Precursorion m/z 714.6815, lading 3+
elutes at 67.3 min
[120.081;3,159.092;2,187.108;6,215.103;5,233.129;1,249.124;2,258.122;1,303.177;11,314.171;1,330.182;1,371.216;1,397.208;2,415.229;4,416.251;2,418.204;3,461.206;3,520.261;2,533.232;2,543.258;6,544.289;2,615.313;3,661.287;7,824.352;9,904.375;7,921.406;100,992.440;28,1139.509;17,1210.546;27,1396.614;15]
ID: DVVTFLAWAFAPYQDDQR [99%]
PTMs: none; Elemental formula: C100H140N24O29; Cleavages seen: 12 of 17; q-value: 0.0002; From protein: Cytochrome c domain-containing protein (PPAR00522_LOCUS13016, A0A7S0V9L0); Precursor neutral mass: 2141.023 Da; Order not fixed by the main ion series: D1-V2, T4-A7, Q17-R18
Labelled peaks: 120.081 is imm F, 159.092 is imm W, 187.108 is a2, 215.103 is b2, 249.124 is int TF, 258.122 is int AW, 303.177 is y2, 314.171 is b3, 397.208 is b4-18, 418.204 is y3, 461.206 is y7^2+, 533.232 is y4, 661.287 is y5, 824.352 is y6, 904.375 is y7-17, 921.406 is y7, 992.440 is y8, 1139.509 is y9, 1210.546 is y10, 1396.614 is y11

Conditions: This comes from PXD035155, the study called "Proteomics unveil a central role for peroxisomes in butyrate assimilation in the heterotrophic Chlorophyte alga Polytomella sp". The sample was prepared from Polytomella sp. SAG 198.80. Sample details: strain: SAG 198.80; material: cells; medium: HAP medium with acetate (1 gC/L); time: exponential growth phase. Proteolysis: trypsin. Mass spectrometer: Q Exactive HF.